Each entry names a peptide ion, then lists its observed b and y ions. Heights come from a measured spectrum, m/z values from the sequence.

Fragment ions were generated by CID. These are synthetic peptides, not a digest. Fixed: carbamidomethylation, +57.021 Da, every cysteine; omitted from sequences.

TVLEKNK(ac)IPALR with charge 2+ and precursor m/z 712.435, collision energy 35
(288.203 10) y2+,
(314.207 40) b3+,
(359.240 20) y3+,
(443.250 90) b4+,
(456.293 999) y4+,
(491.314 150) y8++,
(555.835 110) y9++,
(569.377 270) y5+,
(571.345 60) b5+,
(612.377 629) y10++,
(661.911 70) y11++,
(685.388 100) b6+,
(739.482 240) y6+,
(853.525 769) y7+,
(855.493 140) b7+,
(968.578 500) b8+,
(981.620 270) y8+,
(1065.630 20) b9+,
(1110.663 150) y9+,
(1136.667 20) b10+,
(1223.747 70) y10+,
(1249.751 70) b11+

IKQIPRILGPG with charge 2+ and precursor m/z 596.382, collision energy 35
(173.092 20) y2+,
(230.114 50) y3+,
(242.186 170) b2+,
(343.198 10) y4+,
(355.221 20) y7++,
(368.745 10) b6++,
(370.245 220) b3+,
(425.287 20) b7++,
(481.829 70) b8++,
(483.329 240) b4+,
(510.340 40) b9++,
(539.840 290) y10++,
(558.866 40) b10++,
(612.383 30) y6+,
(709.436 999) y7+,
(736.483 10) b6+,
(822.520 400) y8+,
(849.567 50) b7+,
(950.578 849) y9+,
(962.651 160) b8+,
(1019.672 100) b9+

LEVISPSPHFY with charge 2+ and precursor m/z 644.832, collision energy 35
(243.134 370) b2+,
(329.150 10) y2+,
(342.202 460) b3+,
(417.693 20) y7++,
(455.286 220) b4+,
(466.208 30) y3+,
(480.761 20) b9++,
(523.769 190) y9++,
(542.318 270) b5+,
(554.295 80) b10++,
(563.261 80) y4+,
(588.290 30) y10++,
(726.403 40) b7+,
(747.346 849) y6+,
(834.378 999) y7+,
(947.462 400) y8+,
(960.515 20) b9+,
(1046.531 270) y9+,
(1107.583 20) b10+

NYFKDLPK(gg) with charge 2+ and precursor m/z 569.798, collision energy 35
(261.156 220) y1+,
(278.114 110) b2+,
(334.656 30) b5++,
(357.711 10) y5++,
(358.208 999) y2+,
(391.198 30) b6++,
(425.182 110) b3+,
(431.245 20) y6++,
(439.724 80) b7++,
(471.293 120) y3+,
(512.777 350) y7++,
(553.277 130) b4+,
(586.320 20) y4+,
(668.304 100) b5+,
(714.414 100) y5+,
(781.388 719) b6+,
(861.483 400) y6+,
(878.441 170) b7+,
(1024.546 20) y7+

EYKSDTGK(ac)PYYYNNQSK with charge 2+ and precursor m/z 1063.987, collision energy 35
(362.203 10) y3+,
(476.246 20) y4+,
(508.240 20) b4+,
(524.751 10) b9++,
(590.289 50) y5+,
(606.283 20) b10++,
(623.267 60) b5+,
(687.814 40) b11++,
(724.315 20) b6+,
(753.353 160) y6+,
(781.336 10) b7+,
(916.416 150) y7+,
(917.934 100) y15++,
(951.442 150) b8+,
(990.934 20) b16++,
(999.466 220) y16++,
(1048.495 40) b9+,
(1079.479 10) y8+,
(1176.532 999) y9+,
(1211.558 30) b10+,
(1346.638 40) y10+,
(1374.621 80) b11+,
(1403.659 120) y11+,
(1504.707 120) y12+,
(1537.685 20) b12+,
(1619.734 40) y13+,
(1651.728 30) b13+,
(1706.766 90) y14+

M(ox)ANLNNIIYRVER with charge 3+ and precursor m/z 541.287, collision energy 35
(219.080 82) b2+,
(280.169 14) y4++,
(333.123 41) b3+,
(361.701 55) y5++,
(418.243 164) y6++,
(446.207 41) b4+,
(474.785 68) y7++,
(588.828 178) y9++,
(645.370 506) y10++,
(702.391 999) y11++,
(737.910 192) y12++

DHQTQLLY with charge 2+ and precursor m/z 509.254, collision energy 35
(182.081 280) y1+,
(295.165 120) y2+,
(362.175 90) b6++,
(408.249 60) y3+,
(418.717 999) b7++,
(451.740 10) y7++,
(482.199 20) b4+,
(610.258 100) b5+,
(723.342 320) b6+,
(836.426 779) b7+